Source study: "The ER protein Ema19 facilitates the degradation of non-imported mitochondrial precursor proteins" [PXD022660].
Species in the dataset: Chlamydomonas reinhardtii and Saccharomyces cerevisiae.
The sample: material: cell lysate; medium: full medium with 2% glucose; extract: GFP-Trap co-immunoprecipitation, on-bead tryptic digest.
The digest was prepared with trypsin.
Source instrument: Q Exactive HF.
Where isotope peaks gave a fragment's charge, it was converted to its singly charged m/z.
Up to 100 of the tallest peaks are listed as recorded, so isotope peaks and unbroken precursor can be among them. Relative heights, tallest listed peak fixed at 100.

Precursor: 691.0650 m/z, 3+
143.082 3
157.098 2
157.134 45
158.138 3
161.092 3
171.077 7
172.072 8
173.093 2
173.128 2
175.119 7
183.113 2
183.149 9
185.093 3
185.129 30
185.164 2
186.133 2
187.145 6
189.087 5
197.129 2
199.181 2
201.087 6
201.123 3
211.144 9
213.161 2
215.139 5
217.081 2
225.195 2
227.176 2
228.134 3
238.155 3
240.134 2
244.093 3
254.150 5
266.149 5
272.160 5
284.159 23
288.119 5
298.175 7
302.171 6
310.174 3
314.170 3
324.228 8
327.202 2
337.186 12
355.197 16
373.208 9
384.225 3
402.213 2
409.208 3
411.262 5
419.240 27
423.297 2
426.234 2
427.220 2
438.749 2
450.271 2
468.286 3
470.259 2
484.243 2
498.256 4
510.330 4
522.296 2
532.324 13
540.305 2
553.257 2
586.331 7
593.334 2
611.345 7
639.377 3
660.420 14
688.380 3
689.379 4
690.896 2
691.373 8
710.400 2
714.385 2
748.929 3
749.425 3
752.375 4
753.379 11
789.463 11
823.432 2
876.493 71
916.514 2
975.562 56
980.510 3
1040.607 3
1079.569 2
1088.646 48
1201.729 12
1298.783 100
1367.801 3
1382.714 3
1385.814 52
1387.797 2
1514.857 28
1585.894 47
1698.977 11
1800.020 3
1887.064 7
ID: ALSTLAESPILVSEKLPFR
Est. probability: 0.99
Mods: none; Molecular formula: C95H159N23O28; Calculated mass: 2070.1725 Da; Mass error: +0.3 ppm; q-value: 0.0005; Species: Saccharomyces cerevisiae; Stretches of unproven order: A1-L2, P17-F18
Peaks accounted for:
ion	m/z
internal-SP-CO	157.098
a2	157.134
a2 iso1	158.138
internal-ST-CO	161.092
internal-ST-H2O	171.077
internal-AE-CO	173.093
internal-LS-CO	173.128
y1	175.119
internal-LS-H2O	183.113
internal-PI-CO	183.149
internal-SP	185.093
b2	185.129
internal-LV-CO	185.164
b2 iso1	186.133
internal-TL-CO	187.145
internal-ST	189.087
internal-TL-H2O	197.129
internal-IL-CO	199.181
internal-AE	201.087
internal-LS	201.123
internal-PI	211.144
internal-LV	213.161
internal-TL	215.139
internal-ES	217.081
internal-IL	227.176
b3-H2O	254.150
b3	272.160
internal-LST-H2O	284.159
internal-AES	288.119
internal-SPI	298.175
internal-LST	302.171
internal-LAE	314.170
internal-PIL	324.228
b4-H2O	355.197
b4	373.208
y3-NH3	402.213
internal-SPIL	411.262
y3	419.240
internal-PILV	423.297
internal-ESPI	427.220
y7(2+)	438.749
b5-H2O	468.286
internal-PILVS	510.330
y4	532.324
y5	660.420
y13-H2O(2+)	748.929
y13-H2O(2+) iso1	749.425
y6	789.463
y7	876.493
y8	975.562
y9	1088.646
y10	1201.729
y11	1298.783
y12-H2O	1367.801
y12	1385.814
y13	1514.857
y14	1585.894
y15	1698.977
y16	1800.020
y17	1887.064